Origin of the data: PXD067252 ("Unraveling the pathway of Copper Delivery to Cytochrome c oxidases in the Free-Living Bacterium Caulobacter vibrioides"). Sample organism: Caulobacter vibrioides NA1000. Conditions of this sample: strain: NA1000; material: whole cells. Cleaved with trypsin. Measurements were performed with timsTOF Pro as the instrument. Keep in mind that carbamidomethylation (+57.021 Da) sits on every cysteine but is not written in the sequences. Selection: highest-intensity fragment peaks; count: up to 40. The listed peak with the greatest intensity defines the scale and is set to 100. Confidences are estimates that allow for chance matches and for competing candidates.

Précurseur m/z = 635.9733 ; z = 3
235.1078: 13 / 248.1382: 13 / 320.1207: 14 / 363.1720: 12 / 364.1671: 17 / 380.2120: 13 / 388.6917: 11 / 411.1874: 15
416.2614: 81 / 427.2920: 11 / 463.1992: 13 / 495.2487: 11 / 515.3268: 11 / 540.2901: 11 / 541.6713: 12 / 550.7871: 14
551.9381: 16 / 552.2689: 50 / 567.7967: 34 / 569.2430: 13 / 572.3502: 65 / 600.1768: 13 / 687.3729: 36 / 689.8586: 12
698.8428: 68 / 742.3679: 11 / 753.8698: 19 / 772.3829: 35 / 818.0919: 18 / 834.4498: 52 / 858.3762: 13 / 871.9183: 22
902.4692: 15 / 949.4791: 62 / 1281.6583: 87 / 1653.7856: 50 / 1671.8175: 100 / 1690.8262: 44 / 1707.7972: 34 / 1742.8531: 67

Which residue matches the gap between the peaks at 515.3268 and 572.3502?
The two peaks differ by 57.0234; this matches glycine (G), residue mass 57.0215.

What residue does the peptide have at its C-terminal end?
Arginine (R).

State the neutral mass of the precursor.
1904.898 Da. Working: subtract the proton mass 1.00728 from the m/z, then multiply by 3.

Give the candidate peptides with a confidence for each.
YAQFDFGKDFDGVIQR (high, 99%)

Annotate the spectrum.
b2 at 235.11, b3 at 363.17, y3 at 416.26, y4 at 515.33, y10²⁺ at 567.80, y5 at 572.35, y6 at 687.37, y12²⁺ at 698.84, y13²⁺ at 772.38, y7 at 834.45, y15²⁺ at 871.92, y8 at 949.48, y11 at 1281.66, y14-H2O at 1653.79, y14 at 1671.82, y15 at 1742.85

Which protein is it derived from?
N-acetyl-glucosamine/N-acetyl-chitin oligosaccharide outer membrane transporter nagA (nagA, A0A0H3C6W8), residues 459 to 474.

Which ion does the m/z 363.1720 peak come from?
At m/z 363.1720: b3, corresponding to the first 3 residues (YAQ), charge 1+.

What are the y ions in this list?
y3, y4, y5, y6, y7, y8, y10, y11, y12, y13, y14 and y15.